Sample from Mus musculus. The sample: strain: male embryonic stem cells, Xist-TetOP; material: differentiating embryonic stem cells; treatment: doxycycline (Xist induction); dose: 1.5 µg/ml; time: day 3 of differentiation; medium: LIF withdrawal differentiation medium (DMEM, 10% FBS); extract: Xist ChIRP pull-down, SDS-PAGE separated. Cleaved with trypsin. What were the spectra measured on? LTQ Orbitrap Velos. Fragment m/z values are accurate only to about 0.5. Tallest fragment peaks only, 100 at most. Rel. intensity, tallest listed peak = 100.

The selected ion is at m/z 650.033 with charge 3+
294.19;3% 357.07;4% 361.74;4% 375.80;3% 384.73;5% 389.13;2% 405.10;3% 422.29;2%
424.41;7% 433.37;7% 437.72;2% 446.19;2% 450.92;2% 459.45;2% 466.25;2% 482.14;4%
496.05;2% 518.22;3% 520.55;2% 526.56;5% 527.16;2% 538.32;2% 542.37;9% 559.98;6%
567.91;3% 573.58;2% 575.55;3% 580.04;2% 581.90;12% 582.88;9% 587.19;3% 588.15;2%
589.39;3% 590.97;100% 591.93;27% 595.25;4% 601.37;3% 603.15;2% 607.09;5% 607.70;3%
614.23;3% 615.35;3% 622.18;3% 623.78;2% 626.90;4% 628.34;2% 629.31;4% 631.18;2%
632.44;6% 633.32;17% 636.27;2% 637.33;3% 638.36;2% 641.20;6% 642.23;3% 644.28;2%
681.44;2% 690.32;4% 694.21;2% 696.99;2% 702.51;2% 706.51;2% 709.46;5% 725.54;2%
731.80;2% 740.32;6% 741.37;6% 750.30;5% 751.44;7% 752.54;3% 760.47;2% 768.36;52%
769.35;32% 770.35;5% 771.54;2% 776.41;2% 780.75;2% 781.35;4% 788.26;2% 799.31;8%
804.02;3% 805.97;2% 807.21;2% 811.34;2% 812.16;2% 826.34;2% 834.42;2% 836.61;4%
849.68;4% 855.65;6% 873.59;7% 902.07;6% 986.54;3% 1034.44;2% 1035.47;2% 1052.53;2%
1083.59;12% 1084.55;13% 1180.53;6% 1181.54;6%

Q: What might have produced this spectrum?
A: EGRPGASLPPLNLKELEK
Match confidence: near certain

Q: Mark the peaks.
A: 389.13 (y3), 518.22 (y4), 542.37 (y9^2), 581.90 (y10-H2O^2), 590.97 (y10^2), 768.36 (b8), 769.35 (b8+i), 873.59 (y7), 986.54 (y8), 1083.59 (y9)